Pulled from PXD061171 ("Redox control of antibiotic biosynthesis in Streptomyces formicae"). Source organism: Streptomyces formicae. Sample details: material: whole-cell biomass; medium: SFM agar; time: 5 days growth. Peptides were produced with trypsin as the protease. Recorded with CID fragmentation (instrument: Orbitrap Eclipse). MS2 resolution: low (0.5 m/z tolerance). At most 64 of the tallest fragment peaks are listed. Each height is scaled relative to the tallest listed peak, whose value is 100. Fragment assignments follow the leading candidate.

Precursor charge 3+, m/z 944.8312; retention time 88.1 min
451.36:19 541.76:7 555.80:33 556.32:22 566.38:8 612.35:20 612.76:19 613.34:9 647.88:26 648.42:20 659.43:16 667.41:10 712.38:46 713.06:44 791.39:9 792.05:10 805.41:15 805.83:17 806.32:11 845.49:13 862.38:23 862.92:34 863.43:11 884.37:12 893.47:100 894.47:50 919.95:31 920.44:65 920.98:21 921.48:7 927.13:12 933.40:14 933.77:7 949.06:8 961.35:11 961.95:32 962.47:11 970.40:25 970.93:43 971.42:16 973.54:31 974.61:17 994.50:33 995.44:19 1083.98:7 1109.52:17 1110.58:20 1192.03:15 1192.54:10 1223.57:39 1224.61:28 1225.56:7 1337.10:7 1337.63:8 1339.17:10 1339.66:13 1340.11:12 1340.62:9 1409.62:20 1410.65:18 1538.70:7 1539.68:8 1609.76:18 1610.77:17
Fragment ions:
451.36  y1
566.38  y2
667.41  y3
893.47  y5
994.50  y6
1109.52  y7
1223.57  y8
1409.62  y9
1538.70  y10
1609.76  y11
659.43  b3
845.49  b4
973.54  b5
1110.58  b6
555.80  b6++
647.88  b8++
712.38  b9++
862.92  b11++
920.44  b12++
970.93  b13++
1083.98  b15++
612.35  b7++ or y8++
805.41  y11++ or b10++
961.95  b13-H2O++ or b13-NH3++
894.47  y5 isotope
974.61  b5 isotope
995.44  y6 isotope
1224.61  y8 isotope
1410.65  y9 isotope
1539.68  y10 isotope
1610.77  y11 isotope
Candidate sequences:
1) [TMTpro]-QLLWQHIAEWNDTPETDK[TMTpro] - 0.99
Modifications: a TMTpro tag on the N-terminus and a TMTpro tag on K18; Calculated monoisotopic mass: 2831.4739 Da; Explained intensity: 64%; Bonds covered: 14 of 17; From protein: DUF676 domain-containing protein (KY5_3666, A0A291QB45); Order not shown by the fragments: Q1-L3, P14-E15